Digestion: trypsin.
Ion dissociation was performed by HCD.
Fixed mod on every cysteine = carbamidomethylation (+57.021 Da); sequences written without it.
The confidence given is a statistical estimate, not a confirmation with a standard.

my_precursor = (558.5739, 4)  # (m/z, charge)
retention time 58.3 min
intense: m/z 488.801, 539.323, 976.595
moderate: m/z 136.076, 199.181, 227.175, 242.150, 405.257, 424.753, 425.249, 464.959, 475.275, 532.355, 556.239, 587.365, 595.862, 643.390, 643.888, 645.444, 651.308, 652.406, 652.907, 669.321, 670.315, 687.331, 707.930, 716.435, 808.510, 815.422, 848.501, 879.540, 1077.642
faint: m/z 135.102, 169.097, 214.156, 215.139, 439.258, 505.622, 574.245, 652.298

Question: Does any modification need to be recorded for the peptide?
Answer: None to report.

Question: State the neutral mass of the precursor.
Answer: A neutral mass of 2230.266 Da follows from (m/z − 1.00728) × 4.

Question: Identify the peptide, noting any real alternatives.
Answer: QQTESLLQLLTPAYITKKR
Posterior probability: 0.99

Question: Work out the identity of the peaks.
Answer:
136.076	imm Y
169.097	int(PA)
199.181	int(LL-CO)
214.156	int(LQ-CO)
215.139	int(LT)
227.175	int(LL)
242.150	int(LQ)
488.801	y8++
532.355	y4
539.323	y9++
556.239	b5-H2O
574.245	b5
595.862	y10++
643.888	y11-NH3++
645.444	y5
652.406	y11++
652.907	y11++ isotope
669.321	b6-H2O
687.331	b6
707.930	y12-NH3++
716.435	y12++
808.510	y6
879.540	y7
976.595	y8
1077.642	y9

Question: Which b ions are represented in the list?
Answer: b5 and b6.

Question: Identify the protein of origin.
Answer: Sentrin-specific protease 8 (SENP8, Q96LD8), residues 181 to 199.

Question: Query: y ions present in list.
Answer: y4, y5, y6, y7, y8, y9, y10, y11 and y12.

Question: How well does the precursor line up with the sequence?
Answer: The calculated m/z is 558.5744, so the error is -0.9 ppm.